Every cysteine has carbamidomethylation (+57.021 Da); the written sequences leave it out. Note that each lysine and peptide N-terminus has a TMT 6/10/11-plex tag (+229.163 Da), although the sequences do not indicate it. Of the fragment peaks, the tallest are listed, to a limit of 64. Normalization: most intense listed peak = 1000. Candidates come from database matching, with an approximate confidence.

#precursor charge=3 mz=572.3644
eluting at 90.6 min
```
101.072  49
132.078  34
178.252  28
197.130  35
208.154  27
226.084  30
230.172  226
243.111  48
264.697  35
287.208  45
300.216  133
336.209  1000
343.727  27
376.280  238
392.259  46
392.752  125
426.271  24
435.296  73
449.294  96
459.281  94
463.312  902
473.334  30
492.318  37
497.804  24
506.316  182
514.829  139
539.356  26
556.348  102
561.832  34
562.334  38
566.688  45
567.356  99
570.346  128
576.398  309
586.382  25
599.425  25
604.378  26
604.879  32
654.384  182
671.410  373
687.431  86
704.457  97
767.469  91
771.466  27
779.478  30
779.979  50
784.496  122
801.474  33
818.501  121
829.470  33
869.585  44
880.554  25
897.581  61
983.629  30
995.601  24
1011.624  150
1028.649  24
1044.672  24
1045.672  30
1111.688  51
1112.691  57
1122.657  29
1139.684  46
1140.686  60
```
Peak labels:
- 336.209: b4²⁺
- 463.312: y2
- 671.410: b4
- 576.398: y3
- 376.280: y1
- 230.172: intact tag
- 506.316: b7²⁺
- 654.384: b4-NH3
- 1011.624: b7
- 570.346: b8²⁺
- 392.752: b5²⁺
- 784.496: b5
- 818.501: y5
- 704.457: y4
- 449.294: b6²⁺
- 767.469: b5-NH3
- 687.431: y4-NH3
- 897.581: b6
- 1140.686: b8+i
- 1112.691: a8+i
- 1111.688: a8
- 101.072: imm(Q)
- 243.111: internal NQ
- 1139.684: b8
- 566.688: prec-NH3³⁺
- 869.585: a6
- 562.334: b8-NH3²⁺+i
- 561.832: b8-NH3²⁺
- 801.474: y5-NH3
- 983.629: a7
- 1045.672: y7+i
- 1122.657: b8-NH3
- 343.727: y4-H2O²⁺
- 539.356: b3-NH3
- 880.554: b6-NH3
- 497.804: b7-NH3²⁺
- 1044.672: y7
- 426.271: b2-NH3
Peptide candidates:
- RGLDILNQISK - confident
Mods: only the fixed ones | Molecular formula: C70[13C]8H137N19[15N]2O21 | Calculated monoisotopic mass: 1714.0507 Da | Intensity explained: 80% | Bonds covered: 7 of 10 | Protein: PilT protein domain protein (Dhaf_0393, B8G1T7) | Location: 227-237 | Taxon: Desulfitobacterium hafniense | Measured neutral mass: 1714.071 Da

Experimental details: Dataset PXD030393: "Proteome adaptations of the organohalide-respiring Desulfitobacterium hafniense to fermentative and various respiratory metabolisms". Material from Desulfitobacterium hafniense DCB-2 was analysed. Experimental condition: strain: DCB-2; material: cells; extract: OFF-Gel peptide fraction; fraction: 12. Peptides were generated by digestion with trypsin. Data were collected with HCD fragmentation on Orbitrap Fusion Lumos.